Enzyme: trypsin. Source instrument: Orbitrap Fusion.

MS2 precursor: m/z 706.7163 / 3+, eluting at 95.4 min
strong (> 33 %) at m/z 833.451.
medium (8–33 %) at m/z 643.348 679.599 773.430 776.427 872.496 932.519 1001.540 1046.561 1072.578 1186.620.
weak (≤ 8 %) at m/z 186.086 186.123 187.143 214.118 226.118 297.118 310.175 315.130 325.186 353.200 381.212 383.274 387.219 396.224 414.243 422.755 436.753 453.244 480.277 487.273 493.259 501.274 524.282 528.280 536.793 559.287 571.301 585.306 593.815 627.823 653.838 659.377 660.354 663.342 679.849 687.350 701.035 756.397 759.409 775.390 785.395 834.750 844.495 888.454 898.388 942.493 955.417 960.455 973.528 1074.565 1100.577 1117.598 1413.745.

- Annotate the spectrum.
  310.175 [y2] | 381.212 [y3] | 480.277 [y4] | 353.200 [y6++] | 776.427 [y7] | 833.451 [y8] | 932.519 [y9] | 1046.561 [y10] | 1117.598 [y11] | 383.274 [b3] | 773.430 [b6] | 387.219 [b6++] | 872.496 [b7] | 436.753 [b7++] | 1001.540 [b8] | 501.274 [b8++] | 1072.578 [b9] | 536.793 [b9++] | 1186.620 [b10] | 593.815 [b10++] | 643.348 [b11++] | 1413.745 [b13] | 759.409 [y7-NH3] | 1100.577 [y11-NH3] | 756.397 [b6-NH3] | 528.280 [b9-NH3++] | 585.306 [b10-NH3++] | 663.342 [b12-NH3++] | 701.035 [precursor-NH3+++] | 186.086 [int(AN)] | 186.123 [int(NV-CO)] | 214.118 [int(NV)] | 226.118 [int(PQ)] | 297.118 [int(EAN-H2O)] | 315.130 [int(EAN)] | 325.186 [int(PQV)] | 396.224 [int(APQV)] | 559.287 [int(PQVAY)]

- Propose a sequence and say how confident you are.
  LLREFNVEANVGAPQVAYK, 99%

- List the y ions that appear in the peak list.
  y2, y3, y4, y6, y7, y8, y9, y10 and y11.

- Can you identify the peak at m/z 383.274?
  m/z 383.274, ion b3, the first 3 residues (LLR), charge 1+.

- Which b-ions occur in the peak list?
  b3, b6, b7, b8, b9, b10, b11 and b13.

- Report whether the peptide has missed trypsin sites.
  1; cleavage was missed after R3.